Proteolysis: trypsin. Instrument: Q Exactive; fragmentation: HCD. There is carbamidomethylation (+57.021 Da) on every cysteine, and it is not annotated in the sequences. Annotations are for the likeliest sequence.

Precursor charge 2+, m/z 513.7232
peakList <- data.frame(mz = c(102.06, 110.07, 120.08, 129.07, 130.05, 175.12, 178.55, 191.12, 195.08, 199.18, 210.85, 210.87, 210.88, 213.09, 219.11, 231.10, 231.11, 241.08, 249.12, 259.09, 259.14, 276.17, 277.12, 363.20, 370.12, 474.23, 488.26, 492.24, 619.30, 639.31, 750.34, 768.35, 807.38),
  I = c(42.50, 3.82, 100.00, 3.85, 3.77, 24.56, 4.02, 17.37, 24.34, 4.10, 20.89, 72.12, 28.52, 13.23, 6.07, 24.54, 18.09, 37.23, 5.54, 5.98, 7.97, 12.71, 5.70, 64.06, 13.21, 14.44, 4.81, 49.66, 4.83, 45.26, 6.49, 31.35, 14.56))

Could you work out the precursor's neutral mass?
A neutral mass of 1025.432 Da follows from (m/z − 1.00728) × 2.

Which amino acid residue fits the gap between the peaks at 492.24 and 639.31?
The residue mass of phenylalanine (F) is 147.07, which matches the gap of 147.07.

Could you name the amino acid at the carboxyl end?
The residue is arginine (R).

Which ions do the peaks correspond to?
175.12: y1 +R | 276.17: y2 +T | 363.20: y3 +S | 492.24: y4 +E | 639.31: y5 +F | 768.35: y6 +E | 259.09: b2 +EE | 259.14: y2-NH3 | 474.23: y4-H2O | 750.34: y6-H2O | 241.08: b2-H2O | 370.12: b3-H2O | 102.06: a1 | 231.10: a2 | 249.12: internal EF-CO | 277.12: internal EF | 120.08: immonium F

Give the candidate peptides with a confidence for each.
1. EEEFESTR, probability 99%

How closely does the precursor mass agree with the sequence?
The computed m/z is 513.7224; the error is therefore +1.6 ppm.